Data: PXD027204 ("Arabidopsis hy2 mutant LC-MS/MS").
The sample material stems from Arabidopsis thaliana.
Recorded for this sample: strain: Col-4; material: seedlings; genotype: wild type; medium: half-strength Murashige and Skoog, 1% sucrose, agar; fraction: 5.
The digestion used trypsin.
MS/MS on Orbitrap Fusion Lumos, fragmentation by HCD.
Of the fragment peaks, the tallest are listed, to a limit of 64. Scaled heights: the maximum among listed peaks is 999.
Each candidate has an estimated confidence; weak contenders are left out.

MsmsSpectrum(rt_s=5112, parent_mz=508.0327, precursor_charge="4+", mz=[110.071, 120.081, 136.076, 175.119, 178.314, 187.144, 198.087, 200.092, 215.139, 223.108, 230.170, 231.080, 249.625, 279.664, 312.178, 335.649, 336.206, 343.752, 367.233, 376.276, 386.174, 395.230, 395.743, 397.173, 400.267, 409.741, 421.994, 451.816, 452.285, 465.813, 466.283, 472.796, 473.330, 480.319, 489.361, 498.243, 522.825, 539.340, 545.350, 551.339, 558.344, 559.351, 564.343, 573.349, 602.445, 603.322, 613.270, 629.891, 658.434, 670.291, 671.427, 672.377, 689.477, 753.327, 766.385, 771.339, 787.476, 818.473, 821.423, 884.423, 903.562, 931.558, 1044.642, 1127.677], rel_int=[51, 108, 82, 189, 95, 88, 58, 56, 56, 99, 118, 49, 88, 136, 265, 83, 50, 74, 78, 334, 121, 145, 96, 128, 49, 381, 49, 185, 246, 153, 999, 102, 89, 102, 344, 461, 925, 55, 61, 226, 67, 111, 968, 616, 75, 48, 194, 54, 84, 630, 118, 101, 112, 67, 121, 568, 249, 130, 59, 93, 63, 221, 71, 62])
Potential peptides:
  (+229.16)-RGDLFLLTLTGDGEHR (0.99)
Modifications: a TMT 6/10/11-plex tag on the N-terminus | Theoretical neutral mass: 2028.0955 Da | Mass error: +3.0 ppm | Explained intensity: 66% | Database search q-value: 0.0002
Ion assignments:
110.07	immonium H
120.08	immonium F
175.12	y1
187.14	int(LT-CO)
215.14	int(LT)
230.17	whole tag
249.63	y4 2+
279.66	b3 2+
312.18	y2
335.65	y6 2+
336.21	b4 2+
386.17	y7 2+
409.74	b5 2+
466.28	b6 2+
498.24	y4
522.83	b7 2+
564.34	b8-H2O 2+
573.35	b8 2+
613.27	y5
629.89	b9 2+
670.29	y6
753.33	y7-H2O
771.34	y7
818.47	b5
884.42	y8
903.56	a6
931.56	b6
1044.64	b7
1127.68	b8-H2O